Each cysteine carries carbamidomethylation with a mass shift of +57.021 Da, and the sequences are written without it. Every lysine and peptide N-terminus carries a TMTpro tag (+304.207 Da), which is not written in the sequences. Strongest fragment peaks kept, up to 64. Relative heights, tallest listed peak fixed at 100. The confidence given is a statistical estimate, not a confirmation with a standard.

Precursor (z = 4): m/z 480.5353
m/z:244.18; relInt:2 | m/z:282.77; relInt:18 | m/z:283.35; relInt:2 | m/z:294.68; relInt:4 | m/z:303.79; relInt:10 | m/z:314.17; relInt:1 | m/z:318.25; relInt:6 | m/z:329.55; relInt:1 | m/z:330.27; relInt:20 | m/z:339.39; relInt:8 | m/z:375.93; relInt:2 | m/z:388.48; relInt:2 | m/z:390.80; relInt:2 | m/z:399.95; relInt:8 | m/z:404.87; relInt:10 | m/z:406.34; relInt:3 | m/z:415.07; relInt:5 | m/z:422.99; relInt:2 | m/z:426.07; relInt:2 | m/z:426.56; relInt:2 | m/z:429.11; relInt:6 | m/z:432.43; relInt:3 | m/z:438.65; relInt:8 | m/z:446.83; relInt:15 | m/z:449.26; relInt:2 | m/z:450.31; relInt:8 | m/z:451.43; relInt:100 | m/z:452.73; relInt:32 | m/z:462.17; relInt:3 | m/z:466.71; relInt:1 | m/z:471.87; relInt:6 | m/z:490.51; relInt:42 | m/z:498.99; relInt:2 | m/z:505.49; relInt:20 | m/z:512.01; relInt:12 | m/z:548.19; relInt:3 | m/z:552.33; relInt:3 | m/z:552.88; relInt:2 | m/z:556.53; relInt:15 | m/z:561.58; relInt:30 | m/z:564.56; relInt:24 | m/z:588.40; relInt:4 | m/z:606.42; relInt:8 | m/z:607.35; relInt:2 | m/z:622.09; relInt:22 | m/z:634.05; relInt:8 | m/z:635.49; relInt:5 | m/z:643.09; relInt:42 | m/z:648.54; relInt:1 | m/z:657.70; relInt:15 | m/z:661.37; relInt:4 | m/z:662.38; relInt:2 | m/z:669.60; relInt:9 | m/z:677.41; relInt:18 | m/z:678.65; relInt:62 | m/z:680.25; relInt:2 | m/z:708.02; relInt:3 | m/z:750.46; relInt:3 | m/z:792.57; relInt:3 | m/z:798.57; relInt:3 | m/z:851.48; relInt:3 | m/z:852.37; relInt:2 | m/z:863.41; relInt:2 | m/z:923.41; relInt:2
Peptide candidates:
- TVTAMDVVYALK (prob. 99%)
Modifications: only the fixed ones; Molecular formula: C75[13C]14H149N15[15N]4O24S; Calculated mass: 1918.1095 Da; Mass error: +1.4 ppm; Share of listed intensity explained: 66%; Cleavages seen: 11 of 11; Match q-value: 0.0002; Observed mass: 1918.112 Da; Residues whose order the peaks leave open: none
Marked peaks:
- 451.43: y1
- 564.56: y2
- 282.77: y2^2
- 635.49: y3
- 798.57: y4
- 399.95: y4^2
- 498.99: y6^2
- 556.53: y7^2
- 622.09: y8^2
- 657.70: y9^2
- 708.02: y10^2
- 406.34: b1
- 505.49: b2
- 606.42: b3
- 303.79: b3^2
- 677.41: b4
- 404.87: b5^2
- 512.01: b7^2
- 561.58: b8^2
- 643.09: b9^2
- 678.65: b10^2
- 588.40: b3-18
- 669.60: b10-18^2
- 607.35: b3 iso1

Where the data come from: The sample originates from Mus musculus. The proteins underwent trypsin digestion. Fragmentation by CID; spectra measured on Orbitrap Eclipse. Fragment masses are of low resolution, good to about 0.5 m/z.